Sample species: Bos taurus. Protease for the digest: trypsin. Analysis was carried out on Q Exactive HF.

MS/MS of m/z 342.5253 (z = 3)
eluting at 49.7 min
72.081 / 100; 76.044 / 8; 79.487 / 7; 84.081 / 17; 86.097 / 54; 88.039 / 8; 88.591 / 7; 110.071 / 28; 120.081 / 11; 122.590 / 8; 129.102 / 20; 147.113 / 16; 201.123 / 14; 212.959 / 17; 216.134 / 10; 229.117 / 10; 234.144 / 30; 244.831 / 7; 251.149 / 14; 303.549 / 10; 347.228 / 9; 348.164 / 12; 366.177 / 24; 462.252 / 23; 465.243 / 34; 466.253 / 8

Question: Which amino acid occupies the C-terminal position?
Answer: That is lysine (K).

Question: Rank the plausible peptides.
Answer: HLDVVDLSK
Estimated probability: 0.99

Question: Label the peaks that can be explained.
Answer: 147.113 = y1; 234.144 = y2; 347.228 = y3; 462.252 = y4; 251.149 = b2; 366.177 = b3; 465.243 = b4; 129.102 = y1-H2O; 216.134 = y2-H2O; 348.164 = b3-H2O; 201.123 = LS internal; 229.117 = LD internal; 72.081 = immonium V; 84.081 = immonium K-NH3; 86.097 = immonium L/I; 88.039 = immonium D; 110.071 = immonium H